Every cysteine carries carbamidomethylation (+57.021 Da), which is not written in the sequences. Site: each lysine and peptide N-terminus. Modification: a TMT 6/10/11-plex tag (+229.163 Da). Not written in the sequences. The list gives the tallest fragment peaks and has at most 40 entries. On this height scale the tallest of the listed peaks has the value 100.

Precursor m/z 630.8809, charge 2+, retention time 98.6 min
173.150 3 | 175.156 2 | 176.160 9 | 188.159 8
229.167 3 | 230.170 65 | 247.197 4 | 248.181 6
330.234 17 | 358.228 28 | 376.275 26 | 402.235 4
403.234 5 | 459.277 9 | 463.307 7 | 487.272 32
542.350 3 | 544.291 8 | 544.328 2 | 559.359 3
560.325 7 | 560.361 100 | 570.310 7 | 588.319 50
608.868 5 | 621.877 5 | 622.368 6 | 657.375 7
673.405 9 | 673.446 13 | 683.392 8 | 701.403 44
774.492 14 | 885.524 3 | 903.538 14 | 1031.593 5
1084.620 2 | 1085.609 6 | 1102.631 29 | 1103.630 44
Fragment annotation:
- y1 +K, 376.275
- y2 +S, 463.307
- y3 +P, 560.361
- y4 +L, 673.446
- y5 +T, 774.492
- y6 +E, 903.538
- b1 +Q, 358.228
- b2 +E, 487.272
- b3 +T, 588.319
- b4 +L, 701.403
- y3-H2O, 542.350
- y6-H2O, 885.524
- b3-H2O, 570.310
- b4-H2O, 683.392
- a1, 330.234
- a2, 459.277
- a3, 560.325
- a4, 673.405
- p-H2O²⁺, 621.877
- p-NH3²⁺, 622.368
- whole tag, 230.170
Candidate: QETLPSK
Certainty: 99%
Calculated monoisotopic mass: 1259.7491 Da
Error: -1.5 ppm
Intensity explained: 75%
Bonds covered: 6 of 6
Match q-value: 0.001
From protein: Osteopontin (SPP1, P10451)
Position in protein: 71-77
Neutral mass: 1259.747 Da

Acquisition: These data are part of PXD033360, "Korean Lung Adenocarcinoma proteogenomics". The sample was taken from Homo sapiens. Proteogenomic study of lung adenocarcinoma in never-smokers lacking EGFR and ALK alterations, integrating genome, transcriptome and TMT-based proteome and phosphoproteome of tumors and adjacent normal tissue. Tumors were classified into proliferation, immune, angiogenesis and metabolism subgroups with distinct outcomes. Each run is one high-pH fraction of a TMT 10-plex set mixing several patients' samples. Sample details: material: lung tissue; clinical group: never-smoker lung adenocarcinoma without EGFR or ALK alteration; extract: tryptic peptides, high-pH reversed-phase fraction, global proteome; fraction: 10. The digestion used trypsin. Spectra were recorded on Q Exactive using HCD fragmentation.